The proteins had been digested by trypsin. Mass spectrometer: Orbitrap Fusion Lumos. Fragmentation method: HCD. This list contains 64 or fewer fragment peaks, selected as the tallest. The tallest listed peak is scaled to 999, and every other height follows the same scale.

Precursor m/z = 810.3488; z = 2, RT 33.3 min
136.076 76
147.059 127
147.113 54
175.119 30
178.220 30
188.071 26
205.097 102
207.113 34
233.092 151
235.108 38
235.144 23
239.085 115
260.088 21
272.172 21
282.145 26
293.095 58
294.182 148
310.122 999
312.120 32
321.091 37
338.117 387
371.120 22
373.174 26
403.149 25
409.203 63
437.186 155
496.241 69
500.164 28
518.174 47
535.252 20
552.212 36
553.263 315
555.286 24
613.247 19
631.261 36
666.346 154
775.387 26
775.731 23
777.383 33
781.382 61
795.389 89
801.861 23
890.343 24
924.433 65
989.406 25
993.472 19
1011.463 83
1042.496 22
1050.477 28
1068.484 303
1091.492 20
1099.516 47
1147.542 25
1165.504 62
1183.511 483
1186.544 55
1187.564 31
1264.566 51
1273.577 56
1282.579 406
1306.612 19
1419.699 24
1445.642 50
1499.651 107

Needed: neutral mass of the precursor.
1618.683 Da. Working: subtract the proton mass 1.00728 from the m/z, then multiply by 2.

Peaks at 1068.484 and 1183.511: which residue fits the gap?
The peaks are 115.027 apart, matching aspartate (D) with residue mass 115.027.

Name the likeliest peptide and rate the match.
1) C[+71.0371]YVDGSEEIGSDFK (highly likely)

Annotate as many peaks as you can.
[(147.113, "y1 +K"), (294.182, "y2 +F"), (496.241, "y4 +SD"), (553.263, "y5 +G"), (666.346, "y6 +I"), (795.389, "y7 +E"), (924.433, "y8 +E"), (1011.463, "y9 +S"), (1068.484, "y10 +G"), (1183.511, "y11 +D"), (1282.579, "y12 +V"), (1445.642, "y13 +Y"), (338.117, "b2 +C[+71.0371]Y"), (437.186, "b3 +V"), (552.212, "b4 +D"), (535.252, "y5-H2O"), (777.383, "y7-H2O"), (1050.477, "y10-H2O"), (1165.504, "y11-H2O"), (1264.566, "y12-H2O"), (147.059, "a1"), (310.122, "a2"), (260.088, "int DGS"), (373.174, "int IGSD"), (403.149, "int GSEE"), (136.076, "Imm-Y")]

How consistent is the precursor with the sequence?
theoretical_mz=810.3483; error=+0.6 ppm.

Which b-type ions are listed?
b2, b3 and b4.

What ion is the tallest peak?
At m/z 310.122: a2, corresponding to the first 2 residues (CY), charge 1+, minus CO.

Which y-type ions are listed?
y1, y2, y4, y5, y6, y7, y8, y9, y10, y11, y12 and y13.